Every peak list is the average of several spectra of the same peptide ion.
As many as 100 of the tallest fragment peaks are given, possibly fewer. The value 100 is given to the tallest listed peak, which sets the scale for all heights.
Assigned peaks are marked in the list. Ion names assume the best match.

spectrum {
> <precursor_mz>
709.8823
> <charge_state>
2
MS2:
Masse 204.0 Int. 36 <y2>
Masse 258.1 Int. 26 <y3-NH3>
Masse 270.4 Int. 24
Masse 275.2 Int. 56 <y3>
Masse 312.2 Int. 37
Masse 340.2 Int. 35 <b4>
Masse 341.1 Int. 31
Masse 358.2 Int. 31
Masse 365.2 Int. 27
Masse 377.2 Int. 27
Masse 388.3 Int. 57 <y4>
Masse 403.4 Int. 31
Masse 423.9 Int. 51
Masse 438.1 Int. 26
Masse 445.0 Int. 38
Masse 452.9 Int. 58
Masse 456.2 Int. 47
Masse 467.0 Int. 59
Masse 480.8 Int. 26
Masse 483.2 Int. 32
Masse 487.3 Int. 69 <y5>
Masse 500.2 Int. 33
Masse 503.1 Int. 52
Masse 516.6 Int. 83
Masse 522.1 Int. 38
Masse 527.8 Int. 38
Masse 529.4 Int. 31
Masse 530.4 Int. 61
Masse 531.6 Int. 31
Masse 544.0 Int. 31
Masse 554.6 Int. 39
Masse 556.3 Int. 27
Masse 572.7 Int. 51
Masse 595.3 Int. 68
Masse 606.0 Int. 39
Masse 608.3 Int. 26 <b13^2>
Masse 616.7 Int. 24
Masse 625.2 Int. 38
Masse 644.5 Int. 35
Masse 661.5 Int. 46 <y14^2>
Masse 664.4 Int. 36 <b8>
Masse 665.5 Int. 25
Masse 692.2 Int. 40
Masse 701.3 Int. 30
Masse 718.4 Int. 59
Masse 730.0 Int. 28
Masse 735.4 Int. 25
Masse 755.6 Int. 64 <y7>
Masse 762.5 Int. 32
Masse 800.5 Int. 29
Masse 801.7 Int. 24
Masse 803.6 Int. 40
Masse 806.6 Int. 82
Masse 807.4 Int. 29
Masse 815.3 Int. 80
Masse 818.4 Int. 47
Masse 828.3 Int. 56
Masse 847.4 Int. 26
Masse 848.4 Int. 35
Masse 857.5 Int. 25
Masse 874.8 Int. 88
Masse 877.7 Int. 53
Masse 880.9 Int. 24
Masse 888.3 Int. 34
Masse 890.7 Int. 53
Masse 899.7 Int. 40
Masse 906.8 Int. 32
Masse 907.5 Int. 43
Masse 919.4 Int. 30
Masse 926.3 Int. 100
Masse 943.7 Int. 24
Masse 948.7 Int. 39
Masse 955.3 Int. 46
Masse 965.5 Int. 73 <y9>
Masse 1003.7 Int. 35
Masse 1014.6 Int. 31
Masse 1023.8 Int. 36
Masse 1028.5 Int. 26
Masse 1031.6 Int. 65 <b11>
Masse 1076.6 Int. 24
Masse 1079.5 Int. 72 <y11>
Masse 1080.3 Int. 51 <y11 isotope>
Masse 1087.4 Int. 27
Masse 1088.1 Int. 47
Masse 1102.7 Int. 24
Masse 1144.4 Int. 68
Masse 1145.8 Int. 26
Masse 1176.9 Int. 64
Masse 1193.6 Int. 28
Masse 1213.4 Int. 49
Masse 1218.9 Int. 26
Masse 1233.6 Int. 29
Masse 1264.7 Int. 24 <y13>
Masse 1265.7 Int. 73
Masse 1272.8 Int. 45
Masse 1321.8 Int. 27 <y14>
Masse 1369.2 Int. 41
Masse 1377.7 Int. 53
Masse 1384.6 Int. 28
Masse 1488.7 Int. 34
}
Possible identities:
1. PGGQGGPLMHVIAGK - 0.99
Mods: none
Calculated monoisotopic mass: 1417.7500 Da
Intensity explained: 18%
Bonds covered: 9 of 14
Species: Escherichia coli
Order not shown by the fragments: G3-Q4, P7-L8, M9-H10, G14-K15

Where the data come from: Sampled organism(s): Escherichia coli. Dissociation method: HCD. Fragments were measured at unit resolution, so match them within 0.5 m/z.